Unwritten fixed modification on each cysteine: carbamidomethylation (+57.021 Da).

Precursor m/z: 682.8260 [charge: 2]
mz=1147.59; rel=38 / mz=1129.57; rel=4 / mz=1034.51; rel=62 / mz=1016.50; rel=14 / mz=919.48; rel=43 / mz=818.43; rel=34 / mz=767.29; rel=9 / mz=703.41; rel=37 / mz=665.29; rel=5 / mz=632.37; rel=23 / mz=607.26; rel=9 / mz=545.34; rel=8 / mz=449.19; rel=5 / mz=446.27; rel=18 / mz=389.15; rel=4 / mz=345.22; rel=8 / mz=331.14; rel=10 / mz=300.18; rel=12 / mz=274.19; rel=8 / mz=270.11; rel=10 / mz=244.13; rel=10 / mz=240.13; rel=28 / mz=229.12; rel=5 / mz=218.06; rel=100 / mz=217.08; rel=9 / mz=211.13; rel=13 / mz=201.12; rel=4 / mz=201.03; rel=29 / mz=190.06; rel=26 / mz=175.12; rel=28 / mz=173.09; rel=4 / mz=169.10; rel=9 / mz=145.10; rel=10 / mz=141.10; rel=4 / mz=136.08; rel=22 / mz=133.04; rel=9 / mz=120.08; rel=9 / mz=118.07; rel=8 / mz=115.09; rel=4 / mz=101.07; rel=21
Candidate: GCLDTDASVTAVR [0.99]
PTMs: only the fixed ones
Formula: C54H93N17O22S
Calculated mass: 1363.6402 Da
Mass error: -2.0 ppm
Cleavages seen: 11 of 12
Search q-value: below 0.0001
Protein's organism: Myxococcus xanthus
Order not fixed by the main ion series: G1-C2
Ions assigned:
133.04	imm C(cam)
145.10	int. TA-CO
173.09	int. TA
175.12	y(1)
190.06	a(2)
201.12	int. VT
217.08	int. DT
218.06	b(2)
229.12	int. LD
274.19	y(2)
331.14	b(3)
345.22	y(3)
446.27	y(4)
545.34	y(5)
632.37	y(6)
703.41	y(7)
818.43	y(8)
919.48	y(9)
1016.50	y(10)-H2O
1034.51	y(10)
1147.59	y(11)

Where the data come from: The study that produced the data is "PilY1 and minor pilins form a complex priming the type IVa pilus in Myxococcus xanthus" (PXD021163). The sample was prepared from Myxococcus xanthus DK 1622. Recorded for this sample: strain: DK1622 derivative. Digestion protease: trypsin. The mass spectrometer used for acquisition was Q Exactive.